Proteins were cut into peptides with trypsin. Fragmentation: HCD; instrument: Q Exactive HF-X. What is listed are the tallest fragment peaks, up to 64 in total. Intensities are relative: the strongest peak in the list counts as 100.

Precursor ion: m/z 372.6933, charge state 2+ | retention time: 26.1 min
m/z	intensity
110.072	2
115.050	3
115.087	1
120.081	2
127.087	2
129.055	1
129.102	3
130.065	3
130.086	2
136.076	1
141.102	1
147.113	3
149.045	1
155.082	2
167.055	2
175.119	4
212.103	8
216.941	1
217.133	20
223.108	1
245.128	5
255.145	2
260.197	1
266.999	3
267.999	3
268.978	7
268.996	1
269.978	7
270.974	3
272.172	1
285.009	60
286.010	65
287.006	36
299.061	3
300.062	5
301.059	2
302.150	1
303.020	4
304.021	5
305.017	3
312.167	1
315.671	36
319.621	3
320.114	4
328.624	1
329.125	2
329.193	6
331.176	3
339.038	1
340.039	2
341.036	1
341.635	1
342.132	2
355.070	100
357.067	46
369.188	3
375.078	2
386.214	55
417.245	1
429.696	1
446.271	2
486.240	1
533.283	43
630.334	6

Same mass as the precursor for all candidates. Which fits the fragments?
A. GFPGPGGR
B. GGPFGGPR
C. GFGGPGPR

B.

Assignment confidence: 99%
Peak identities: {"115.050": "b2", "120.081": "immonium F", "175.119": "y1", "212.103": "b3", "255.145": "y2-NH3", "272.172": "y2", "302.150": "internal-GPF", "312.167": "y3-NH3", "315.671": "y6++", "329.193": "y3", "369.188": "y4-NH3", "386.214": "y4", "533.283": "y5", "630.334": "y6"}